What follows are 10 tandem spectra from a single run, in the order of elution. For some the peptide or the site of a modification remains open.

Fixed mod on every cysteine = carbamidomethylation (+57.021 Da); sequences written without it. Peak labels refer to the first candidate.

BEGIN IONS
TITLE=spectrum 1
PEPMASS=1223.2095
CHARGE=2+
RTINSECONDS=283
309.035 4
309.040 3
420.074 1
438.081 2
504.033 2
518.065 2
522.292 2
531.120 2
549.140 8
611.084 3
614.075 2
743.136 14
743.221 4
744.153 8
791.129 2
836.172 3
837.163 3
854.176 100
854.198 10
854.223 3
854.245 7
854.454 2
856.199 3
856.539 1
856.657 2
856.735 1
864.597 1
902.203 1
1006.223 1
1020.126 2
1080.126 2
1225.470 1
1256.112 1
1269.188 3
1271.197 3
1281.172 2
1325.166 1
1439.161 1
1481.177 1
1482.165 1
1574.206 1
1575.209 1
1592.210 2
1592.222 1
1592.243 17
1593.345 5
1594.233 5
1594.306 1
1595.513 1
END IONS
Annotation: none
Proposed sequence: VILLENLT[Phospho]RFWPIIQIRIK
Estimated confidence: 0.55

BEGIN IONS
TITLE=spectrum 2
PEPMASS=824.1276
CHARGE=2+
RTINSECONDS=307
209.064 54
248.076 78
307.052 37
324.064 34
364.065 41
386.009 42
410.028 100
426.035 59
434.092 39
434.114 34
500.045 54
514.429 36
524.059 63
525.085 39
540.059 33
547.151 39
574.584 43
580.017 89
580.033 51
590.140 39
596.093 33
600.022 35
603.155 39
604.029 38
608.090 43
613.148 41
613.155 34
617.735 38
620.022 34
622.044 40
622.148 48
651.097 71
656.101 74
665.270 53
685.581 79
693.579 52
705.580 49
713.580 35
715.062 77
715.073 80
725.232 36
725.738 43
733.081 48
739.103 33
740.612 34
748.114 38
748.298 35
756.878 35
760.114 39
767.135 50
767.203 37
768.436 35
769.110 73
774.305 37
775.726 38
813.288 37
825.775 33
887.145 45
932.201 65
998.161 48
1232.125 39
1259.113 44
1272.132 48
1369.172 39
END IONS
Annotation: none
Proposed sequence: not identified

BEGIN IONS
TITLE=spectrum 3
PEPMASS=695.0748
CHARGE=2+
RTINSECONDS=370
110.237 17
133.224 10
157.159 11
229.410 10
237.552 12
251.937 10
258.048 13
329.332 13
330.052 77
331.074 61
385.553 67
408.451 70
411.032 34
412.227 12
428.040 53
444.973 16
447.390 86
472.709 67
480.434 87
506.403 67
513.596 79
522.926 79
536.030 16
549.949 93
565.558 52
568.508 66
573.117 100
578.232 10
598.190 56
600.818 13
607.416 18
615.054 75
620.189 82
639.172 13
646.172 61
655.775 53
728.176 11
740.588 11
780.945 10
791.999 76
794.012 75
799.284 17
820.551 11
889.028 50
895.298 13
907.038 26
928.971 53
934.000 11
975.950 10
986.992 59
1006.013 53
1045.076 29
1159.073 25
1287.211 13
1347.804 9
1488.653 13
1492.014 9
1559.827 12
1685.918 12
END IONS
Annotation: none
Proposed sequence: unknown

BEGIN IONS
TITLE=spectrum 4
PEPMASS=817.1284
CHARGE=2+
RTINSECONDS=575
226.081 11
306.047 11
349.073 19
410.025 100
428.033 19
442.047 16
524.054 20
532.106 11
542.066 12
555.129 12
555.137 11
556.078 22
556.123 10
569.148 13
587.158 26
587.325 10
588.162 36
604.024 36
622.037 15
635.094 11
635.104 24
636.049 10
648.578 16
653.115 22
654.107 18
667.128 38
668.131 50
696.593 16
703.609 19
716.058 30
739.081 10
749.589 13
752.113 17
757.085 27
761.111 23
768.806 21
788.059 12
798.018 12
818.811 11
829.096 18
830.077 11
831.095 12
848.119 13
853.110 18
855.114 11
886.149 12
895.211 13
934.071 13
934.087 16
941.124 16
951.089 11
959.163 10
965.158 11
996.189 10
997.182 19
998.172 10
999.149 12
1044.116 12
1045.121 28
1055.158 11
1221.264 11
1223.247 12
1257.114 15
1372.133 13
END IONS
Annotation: none
Proposed sequence: no peptide assigned

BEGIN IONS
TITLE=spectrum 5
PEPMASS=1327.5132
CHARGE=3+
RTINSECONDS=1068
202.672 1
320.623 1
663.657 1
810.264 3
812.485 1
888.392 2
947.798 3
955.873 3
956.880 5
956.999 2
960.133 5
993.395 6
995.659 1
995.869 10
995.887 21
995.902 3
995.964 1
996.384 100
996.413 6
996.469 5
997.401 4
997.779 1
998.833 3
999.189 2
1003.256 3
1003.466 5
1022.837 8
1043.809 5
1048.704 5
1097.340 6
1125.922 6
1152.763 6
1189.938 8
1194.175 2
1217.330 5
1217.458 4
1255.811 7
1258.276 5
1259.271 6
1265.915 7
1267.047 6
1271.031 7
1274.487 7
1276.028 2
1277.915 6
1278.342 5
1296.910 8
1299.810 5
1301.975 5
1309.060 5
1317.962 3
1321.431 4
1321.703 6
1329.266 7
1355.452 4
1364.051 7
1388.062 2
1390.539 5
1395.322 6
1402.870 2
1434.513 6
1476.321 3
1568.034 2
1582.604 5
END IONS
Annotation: none
Proposed sequence: no reliable match

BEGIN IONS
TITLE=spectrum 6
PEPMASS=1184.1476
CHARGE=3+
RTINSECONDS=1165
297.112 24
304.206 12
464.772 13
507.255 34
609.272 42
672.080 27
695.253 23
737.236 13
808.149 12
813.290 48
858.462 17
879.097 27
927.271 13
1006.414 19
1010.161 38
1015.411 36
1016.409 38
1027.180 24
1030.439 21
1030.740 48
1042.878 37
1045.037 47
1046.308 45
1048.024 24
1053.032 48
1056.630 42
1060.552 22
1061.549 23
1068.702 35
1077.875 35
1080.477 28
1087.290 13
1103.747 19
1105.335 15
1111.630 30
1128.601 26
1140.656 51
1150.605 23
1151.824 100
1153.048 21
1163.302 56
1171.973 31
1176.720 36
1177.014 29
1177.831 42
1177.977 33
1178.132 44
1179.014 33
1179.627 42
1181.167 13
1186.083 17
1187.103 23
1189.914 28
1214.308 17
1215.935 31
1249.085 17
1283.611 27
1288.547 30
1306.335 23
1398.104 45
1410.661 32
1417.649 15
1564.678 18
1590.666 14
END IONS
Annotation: none
Proposed sequence: unknown

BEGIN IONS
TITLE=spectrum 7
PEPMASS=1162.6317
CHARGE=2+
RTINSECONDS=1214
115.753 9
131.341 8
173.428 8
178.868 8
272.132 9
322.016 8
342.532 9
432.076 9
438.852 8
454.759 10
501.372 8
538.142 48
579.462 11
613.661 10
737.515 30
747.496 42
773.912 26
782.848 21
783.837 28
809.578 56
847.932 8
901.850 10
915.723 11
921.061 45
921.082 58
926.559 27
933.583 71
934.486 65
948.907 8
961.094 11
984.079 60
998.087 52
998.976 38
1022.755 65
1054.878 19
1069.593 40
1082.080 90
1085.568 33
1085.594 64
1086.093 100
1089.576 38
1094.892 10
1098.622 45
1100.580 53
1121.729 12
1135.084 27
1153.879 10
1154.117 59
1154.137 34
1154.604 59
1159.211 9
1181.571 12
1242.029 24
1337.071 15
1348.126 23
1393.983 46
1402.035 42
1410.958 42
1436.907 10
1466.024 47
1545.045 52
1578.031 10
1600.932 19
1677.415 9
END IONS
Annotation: none
Proposed sequence: no confident match

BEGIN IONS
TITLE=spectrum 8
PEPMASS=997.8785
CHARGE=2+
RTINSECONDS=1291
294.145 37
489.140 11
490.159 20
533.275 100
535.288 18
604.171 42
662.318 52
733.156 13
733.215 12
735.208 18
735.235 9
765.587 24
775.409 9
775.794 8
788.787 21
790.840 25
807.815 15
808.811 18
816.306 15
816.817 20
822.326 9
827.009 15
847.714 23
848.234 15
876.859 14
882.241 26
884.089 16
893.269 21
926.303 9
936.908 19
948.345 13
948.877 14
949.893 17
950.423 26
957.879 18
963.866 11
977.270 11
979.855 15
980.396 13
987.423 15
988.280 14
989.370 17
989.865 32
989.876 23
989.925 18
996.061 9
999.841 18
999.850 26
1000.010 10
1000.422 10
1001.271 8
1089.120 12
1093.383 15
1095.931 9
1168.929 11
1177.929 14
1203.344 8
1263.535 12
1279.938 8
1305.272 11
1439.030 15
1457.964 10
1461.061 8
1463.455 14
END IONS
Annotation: none
Proposed sequence: no reliable match

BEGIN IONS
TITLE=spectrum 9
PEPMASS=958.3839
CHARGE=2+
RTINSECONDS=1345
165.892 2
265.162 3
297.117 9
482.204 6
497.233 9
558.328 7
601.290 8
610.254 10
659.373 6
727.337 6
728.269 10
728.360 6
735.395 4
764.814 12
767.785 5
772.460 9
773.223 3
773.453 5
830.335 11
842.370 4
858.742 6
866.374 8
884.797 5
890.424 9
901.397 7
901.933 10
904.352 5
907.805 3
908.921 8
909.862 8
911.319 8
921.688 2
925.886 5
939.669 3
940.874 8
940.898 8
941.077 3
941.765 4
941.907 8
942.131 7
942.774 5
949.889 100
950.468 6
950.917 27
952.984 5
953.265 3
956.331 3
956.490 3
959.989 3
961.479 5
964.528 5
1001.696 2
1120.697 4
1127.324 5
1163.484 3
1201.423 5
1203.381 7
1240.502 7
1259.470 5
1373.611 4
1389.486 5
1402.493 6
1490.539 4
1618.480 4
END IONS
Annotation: none
Proposed sequence: unidentified

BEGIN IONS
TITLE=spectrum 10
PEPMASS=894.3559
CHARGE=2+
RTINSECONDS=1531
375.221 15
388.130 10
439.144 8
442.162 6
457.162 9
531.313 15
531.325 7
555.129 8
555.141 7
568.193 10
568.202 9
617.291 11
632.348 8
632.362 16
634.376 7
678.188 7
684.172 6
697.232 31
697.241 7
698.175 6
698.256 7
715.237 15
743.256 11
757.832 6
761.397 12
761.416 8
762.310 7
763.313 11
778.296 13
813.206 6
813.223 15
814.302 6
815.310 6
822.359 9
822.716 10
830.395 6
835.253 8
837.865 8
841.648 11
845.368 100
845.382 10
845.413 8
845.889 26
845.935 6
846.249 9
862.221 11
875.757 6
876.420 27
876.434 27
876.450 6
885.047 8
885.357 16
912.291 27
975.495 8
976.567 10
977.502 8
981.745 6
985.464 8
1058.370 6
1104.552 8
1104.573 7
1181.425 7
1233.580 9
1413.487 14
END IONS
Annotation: none
Proposed sequence: not identified

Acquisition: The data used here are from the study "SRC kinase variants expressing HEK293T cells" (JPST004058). Species of origin: Homo sapiens. Conditions of this sample: strain: HEK293T; material: cell lysate; extract: TiO2 phosphopeptide enrichment. Proteins were subjected to digestion with trypsin.